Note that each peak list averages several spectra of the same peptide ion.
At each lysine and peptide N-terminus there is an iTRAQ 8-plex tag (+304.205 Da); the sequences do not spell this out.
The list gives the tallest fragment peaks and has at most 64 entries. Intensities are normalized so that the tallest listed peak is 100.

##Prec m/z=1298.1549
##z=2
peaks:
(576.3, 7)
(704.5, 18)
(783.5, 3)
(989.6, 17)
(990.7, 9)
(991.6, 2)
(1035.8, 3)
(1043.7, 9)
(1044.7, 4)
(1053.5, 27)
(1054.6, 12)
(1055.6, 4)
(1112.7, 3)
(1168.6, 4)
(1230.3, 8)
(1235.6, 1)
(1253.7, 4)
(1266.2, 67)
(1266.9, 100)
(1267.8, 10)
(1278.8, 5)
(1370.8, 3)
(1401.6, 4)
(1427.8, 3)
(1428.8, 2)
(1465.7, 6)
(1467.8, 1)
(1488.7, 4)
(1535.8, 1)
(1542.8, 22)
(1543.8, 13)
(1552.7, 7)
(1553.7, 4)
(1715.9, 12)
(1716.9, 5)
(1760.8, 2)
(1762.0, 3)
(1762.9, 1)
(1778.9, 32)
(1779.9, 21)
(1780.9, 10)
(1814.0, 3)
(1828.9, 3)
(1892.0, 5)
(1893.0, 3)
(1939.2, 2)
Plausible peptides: {"SAIQLPESPAEDGNVGQM(+15.99)LYR": "90%"}
Calculated mass: 2594.2953 Da
Bonds covered: 8 of 20
Order not fixed by the main ion series: S1-I3, P6-E7, P9-E11, G13-V15, G16-R21
Peak assignments: 1778.9 is y16, 1053.5 is y9, 1542.8 is b12, 1779.9 is y16 iso1, 704.5 is b4, 1543.8 is b12 iso1, 1054.6 is y9 iso1, 1043.7 is b7, 1552.7 is y14, 576.3 is b3, 1465.7 is y13, 1892.0 is y17, 1553.7 is y14 iso1, 1168.6 is y10, 1044.7 is b7 iso1, 1893.0 is y17 iso1, 1427.8 is b11, 783.5 is y6, 1112.7 is b8-H2O, 1428.8 is b11 iso1, 1760.8 is y16-H2O

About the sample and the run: Origin (species): Arabidopsis thaliana. Fragmentation by CID. Low-resolution MS/MS; allow 0.5 m/z on fragment masses.